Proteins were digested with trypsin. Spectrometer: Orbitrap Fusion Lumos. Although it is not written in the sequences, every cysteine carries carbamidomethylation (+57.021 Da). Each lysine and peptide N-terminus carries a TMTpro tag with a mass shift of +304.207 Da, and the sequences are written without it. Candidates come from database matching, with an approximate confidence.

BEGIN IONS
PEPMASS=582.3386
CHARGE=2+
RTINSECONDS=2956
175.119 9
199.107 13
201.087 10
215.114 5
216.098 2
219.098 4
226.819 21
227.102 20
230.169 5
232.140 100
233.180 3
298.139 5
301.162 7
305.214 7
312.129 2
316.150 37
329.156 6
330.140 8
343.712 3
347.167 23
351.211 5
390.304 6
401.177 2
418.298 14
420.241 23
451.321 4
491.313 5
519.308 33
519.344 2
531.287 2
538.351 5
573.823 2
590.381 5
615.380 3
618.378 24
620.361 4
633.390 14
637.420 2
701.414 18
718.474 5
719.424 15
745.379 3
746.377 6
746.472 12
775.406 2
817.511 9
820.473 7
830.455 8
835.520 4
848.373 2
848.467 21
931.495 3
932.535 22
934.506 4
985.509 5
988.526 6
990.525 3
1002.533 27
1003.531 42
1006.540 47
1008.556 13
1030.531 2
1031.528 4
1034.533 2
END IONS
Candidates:
1. ITNLAN[+0.9840]GR	99%
Intensity explained: 35%
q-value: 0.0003
Observed mass: 1162.663 Da
Residues whose order the peaks leave open: none
Interpreted peaks:
- 175.12: y1
- 215.11: y2-17
- 232.14: y2
- 305.21: whole tag
- 329.16: y3-18
- 330.14: y3-17
- 347.17: y3
- 390.30: a1
- 401.18: y4-17
- 418.30: b1
- 519.34: b2
- 531.29: y5
- 573.82: parent-17^2+
- 615.38: b3-18
- 633.39: b3
- 718.47: a4
- 746.38: y7
- 746.47: b4
- 817.51: b5
- 932.54: b6